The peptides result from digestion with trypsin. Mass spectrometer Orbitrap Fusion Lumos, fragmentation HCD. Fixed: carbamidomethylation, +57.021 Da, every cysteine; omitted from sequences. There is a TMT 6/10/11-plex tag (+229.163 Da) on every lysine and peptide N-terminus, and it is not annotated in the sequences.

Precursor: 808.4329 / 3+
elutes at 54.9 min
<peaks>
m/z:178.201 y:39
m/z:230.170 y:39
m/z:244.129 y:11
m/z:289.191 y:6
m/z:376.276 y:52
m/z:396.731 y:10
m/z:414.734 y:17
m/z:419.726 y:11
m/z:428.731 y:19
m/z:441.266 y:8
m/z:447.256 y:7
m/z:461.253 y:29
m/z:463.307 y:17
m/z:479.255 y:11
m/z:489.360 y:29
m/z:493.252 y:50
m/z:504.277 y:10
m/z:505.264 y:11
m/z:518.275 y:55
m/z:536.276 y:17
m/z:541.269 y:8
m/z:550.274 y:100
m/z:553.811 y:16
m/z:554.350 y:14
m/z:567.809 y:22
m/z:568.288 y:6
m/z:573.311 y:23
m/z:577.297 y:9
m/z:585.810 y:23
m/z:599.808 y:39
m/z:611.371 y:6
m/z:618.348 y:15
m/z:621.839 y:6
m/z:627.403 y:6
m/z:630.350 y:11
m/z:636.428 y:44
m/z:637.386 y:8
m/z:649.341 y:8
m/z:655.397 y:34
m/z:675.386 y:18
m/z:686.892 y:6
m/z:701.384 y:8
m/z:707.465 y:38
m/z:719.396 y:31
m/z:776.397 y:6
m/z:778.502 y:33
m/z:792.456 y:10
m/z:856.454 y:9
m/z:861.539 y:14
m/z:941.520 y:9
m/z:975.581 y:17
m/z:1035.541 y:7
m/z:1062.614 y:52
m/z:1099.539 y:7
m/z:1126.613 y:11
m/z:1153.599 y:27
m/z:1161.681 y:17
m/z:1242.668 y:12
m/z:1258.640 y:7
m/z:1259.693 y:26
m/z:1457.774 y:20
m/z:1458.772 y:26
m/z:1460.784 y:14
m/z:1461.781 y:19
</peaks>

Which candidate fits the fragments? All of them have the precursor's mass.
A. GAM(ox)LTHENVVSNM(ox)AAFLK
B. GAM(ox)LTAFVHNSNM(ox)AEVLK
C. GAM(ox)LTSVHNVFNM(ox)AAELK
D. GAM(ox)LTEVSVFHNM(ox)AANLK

A (GAM(ox)LTHENVVSNM(ox)AAFLK). b and y ion matches: 16 for A, 5 for B, 5 for C and 5 for D.

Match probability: 99%
Fragment matches:
376.276,y1
489.360,y2
636.428,y3
707.465,y4
778.502,y5
1126.613,y8
505.264,b3
618.348,b4
719.396,b5
856.454,b6
428.731,b6²⁺
493.252,b7²⁺
1099.539,b8
550.274,b8²⁺
599.808,b9²⁺
649.341,b10²⁺
861.539,y6-CH4SO
975.581,y7-CH4SO
1062.614,y8-CH4SO
1161.681,y9-CH4SO
441.266,b3-CH4SO
554.350,b4-CH4SO
655.397,b5-CH4SO
701.384,b5-H2O
792.456,b6-CH4SO
419.726,b6-H2O²⁺
1035.541,b8-CH4SO
541.269,b8-H2O²⁺
230.170,intact tag